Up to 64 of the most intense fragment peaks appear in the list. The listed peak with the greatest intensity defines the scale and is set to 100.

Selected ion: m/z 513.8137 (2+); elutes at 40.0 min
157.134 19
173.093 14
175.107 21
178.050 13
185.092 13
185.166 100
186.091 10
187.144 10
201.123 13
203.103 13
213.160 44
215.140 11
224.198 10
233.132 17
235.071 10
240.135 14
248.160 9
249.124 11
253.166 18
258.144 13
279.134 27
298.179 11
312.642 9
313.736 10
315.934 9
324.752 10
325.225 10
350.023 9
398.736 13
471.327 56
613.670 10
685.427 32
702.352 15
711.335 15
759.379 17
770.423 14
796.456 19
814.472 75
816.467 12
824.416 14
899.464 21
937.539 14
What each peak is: 185.166 = a2, 213.160 = b2, 325.225 = int PVK, 398.736 = y7-H2O++, 471.327 = y4, 685.427 = y6, 796.456 = y7-H2O, 814.472 = y7
Proposed peptide: VLEVDPVKK
Reliability: 90%
Other possibilities: none
Chemical formula: C47H83N11O14
Theoretical neutral mass: 1025.6121 Da
Precursor mass error: +0.7 ppm
Source protein: Sulfide dehydrogenase, flavoprotein subunit (fccB', O66600)
Protein positions: 252-260
Precursor neutral mass: 1025.613 Da

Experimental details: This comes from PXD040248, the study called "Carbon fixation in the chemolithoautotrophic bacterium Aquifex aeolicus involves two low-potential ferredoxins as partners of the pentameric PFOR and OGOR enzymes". organism=Aquifex aeolicus. Sample conditions: strain: VF5; material: cells; medium: SME mineral medium with thiosulfate under H2/CO2; time: late exponential phase; extract: total protein extract (5% SDS), S-Trap digestion. Digestion enzyme: trypsin. The spectra come from Q Exactive, and fragmentation was by HCD.